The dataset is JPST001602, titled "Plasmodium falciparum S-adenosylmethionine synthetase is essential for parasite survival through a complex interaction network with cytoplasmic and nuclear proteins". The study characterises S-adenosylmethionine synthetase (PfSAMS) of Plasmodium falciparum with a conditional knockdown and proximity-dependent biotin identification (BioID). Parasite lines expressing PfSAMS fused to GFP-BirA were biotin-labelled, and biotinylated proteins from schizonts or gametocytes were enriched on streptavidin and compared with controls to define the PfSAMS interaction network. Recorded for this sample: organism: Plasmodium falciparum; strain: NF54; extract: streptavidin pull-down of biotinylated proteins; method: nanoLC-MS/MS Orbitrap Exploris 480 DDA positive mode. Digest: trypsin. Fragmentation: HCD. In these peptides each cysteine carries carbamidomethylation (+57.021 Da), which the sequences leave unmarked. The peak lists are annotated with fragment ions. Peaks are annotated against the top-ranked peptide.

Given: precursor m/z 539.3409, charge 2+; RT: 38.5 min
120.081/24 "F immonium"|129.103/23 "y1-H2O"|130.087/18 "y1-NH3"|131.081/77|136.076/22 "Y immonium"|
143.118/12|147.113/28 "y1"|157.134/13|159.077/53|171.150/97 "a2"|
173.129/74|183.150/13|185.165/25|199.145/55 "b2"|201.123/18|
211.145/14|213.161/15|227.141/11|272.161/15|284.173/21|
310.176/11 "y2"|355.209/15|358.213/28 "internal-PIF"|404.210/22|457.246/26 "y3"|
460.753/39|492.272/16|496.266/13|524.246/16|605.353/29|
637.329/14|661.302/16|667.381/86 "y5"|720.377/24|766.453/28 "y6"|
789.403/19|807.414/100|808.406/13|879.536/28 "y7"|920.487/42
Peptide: VVIVPIFYK 99%
Modifications: none
Chemical formula: C56H88N10O11
Calculated monoisotopic mass: 1076.6634 Da
Bonds covered: 6 of 8
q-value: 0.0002
Observed mass: 1076.667 Da
Order taken from the database: P5-I6